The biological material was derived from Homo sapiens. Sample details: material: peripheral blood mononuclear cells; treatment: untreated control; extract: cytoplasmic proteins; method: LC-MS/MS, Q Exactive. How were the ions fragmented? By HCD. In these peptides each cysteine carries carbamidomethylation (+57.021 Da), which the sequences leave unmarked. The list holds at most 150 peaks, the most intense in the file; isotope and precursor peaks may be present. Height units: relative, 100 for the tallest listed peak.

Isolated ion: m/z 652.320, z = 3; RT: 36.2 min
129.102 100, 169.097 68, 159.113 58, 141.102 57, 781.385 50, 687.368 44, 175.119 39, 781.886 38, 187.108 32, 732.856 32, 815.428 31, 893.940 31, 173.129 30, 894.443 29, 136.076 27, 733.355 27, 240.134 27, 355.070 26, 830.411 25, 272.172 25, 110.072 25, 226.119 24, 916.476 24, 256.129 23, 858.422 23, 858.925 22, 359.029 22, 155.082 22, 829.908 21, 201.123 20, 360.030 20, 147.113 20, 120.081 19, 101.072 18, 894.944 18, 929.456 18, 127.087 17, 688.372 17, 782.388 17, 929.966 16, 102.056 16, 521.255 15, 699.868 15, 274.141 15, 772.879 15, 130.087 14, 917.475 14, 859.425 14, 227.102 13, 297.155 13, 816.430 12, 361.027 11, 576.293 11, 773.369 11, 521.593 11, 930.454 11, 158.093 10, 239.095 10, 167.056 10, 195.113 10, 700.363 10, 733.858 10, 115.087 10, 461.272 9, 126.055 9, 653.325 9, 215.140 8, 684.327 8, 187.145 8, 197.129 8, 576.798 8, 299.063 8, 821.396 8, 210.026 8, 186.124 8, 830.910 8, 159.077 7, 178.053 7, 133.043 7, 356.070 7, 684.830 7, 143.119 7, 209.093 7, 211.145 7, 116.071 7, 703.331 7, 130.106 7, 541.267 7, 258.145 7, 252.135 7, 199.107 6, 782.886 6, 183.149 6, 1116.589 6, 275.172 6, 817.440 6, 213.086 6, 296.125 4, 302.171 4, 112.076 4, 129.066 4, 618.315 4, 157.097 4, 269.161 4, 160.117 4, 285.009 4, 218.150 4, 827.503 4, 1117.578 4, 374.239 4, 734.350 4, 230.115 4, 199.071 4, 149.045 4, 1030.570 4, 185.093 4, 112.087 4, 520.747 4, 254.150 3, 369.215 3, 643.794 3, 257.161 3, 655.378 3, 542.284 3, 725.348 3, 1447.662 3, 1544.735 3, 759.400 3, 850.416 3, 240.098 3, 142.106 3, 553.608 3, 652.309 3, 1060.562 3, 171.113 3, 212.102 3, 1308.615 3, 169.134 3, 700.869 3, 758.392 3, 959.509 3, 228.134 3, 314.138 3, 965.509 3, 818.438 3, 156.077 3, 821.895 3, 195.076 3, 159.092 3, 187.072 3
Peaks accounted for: 175.119 y1; 965.509 y8; 576.293 y10²⁺; 684.327 y12²⁺; 732.856 y13²⁺; 781.385 y14²⁺; 829.908 y15²⁺; 858.422 y16²⁺; 893.940 y17²⁺; 929.456 y18²⁺; 169.097 b2; 240.134 b3; 297.155 b4; 158.093 y1-NH3; 821.396 y15-NH3²⁺; 1544.735 b16-H2O; 773.369 b16-NH3²⁺; 141.102 a2; 269.161 a4; 226.119 int. AGP; 252.135 int. GPP; 102.056 Imm-E; 112.087 Imm-R-NH3; 120.081 Imm-F; 142.106 a2 iso1; 576.798 y10²⁺ iso1; 684.830 y12²⁺ iso1; 733.355 y13²⁺ iso1; 733.858 y13²⁺ iso2; 781.886 y14²⁺ iso1; 782.388 y14²⁺ iso2; 782.886 y14²⁺ iso3; 821.895 y15-NH3²⁺ iso1; 830.411 y15²⁺ iso1; 830.910 y15²⁺ iso2; 858.925 y16²⁺ iso1; 859.425 y16²⁺ iso2; 894.443 y17²⁺ iso1; 894.944 y17²⁺ iso2; 929.966 y18²⁺ iso1
Best candidate: PAAGPPPSEGEESTVRFAR
Assignment confidence: 90%
Mods: none; Molecular formula: C84H131N25O29; Share of listed intensity explained: 40%; From protein: Protein kinase C beta type (PRKCB, P05771); Protein positions: 4-22; Species: Homo sapiens; Neutral mass: 1953.938 Da